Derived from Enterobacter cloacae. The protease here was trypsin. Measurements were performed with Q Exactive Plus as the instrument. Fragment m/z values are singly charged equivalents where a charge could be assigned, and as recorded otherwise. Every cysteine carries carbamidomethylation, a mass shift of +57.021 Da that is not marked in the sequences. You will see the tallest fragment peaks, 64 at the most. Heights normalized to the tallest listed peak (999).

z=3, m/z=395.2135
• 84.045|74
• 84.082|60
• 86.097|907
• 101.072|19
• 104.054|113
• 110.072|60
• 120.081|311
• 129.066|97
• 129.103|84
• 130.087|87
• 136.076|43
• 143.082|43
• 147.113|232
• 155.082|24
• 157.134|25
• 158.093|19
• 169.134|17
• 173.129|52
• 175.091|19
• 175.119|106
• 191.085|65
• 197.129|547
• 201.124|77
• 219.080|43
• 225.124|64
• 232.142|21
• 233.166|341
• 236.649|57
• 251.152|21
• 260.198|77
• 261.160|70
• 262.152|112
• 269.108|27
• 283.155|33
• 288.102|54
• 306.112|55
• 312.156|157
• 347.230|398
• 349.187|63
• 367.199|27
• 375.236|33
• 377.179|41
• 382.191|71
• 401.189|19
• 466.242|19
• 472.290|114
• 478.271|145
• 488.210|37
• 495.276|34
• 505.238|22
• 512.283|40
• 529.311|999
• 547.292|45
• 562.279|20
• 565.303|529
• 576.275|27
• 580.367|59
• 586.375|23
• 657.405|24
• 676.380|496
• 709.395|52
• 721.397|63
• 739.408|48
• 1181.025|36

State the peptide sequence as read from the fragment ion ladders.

Neutral mass 1182.619 Da (precursor m/z 395.2135, 3+).

y ions, from the C-terminus, starting at water plus a proton (19.018):
y1 175.119: +156.101 = R
y2 262.152: +87.033 = S
y3 377.179: +115.027 = D
y4 505.238: +128.059 = Q
y5 576.275: +71.037 = A
Remaining mass between the last y ion and MH+: 607.35 = residues not identified by this step

From the N-terminus, the b series, with one proton (1.007) as its origin:
b? 382.191: +381.184 = residues not identified by this step
b? 495.276: +113.085 = L/I

Joining the ladders at b 495.276 and y 576.275: 113.08 = L/I

Result: (381.184 Da)LLAQDSR, incomplete where a mass is shown. L stands for leucine or isoleucine, which have the same mass.

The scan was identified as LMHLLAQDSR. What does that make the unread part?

LMH weighs 381.183, for the gap of 381.184.
The whole peptide comes to 1182.618 Da, against 1182.619 measured.

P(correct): 99%
Annotation: 84.045 Q-NH3 immonium; 86.097 L/I immonium; 101.072 Q immonium; 104.054 M immonium; 110.072 H immonium; 158.093 y1-NH3+; 175.119 y1+; 262.152 y2+; 377.179 y3+; 382.191 b3+; 488.210 y4-NH3+; 495.276 b4+; 505.238 y4+; 576.275 y5+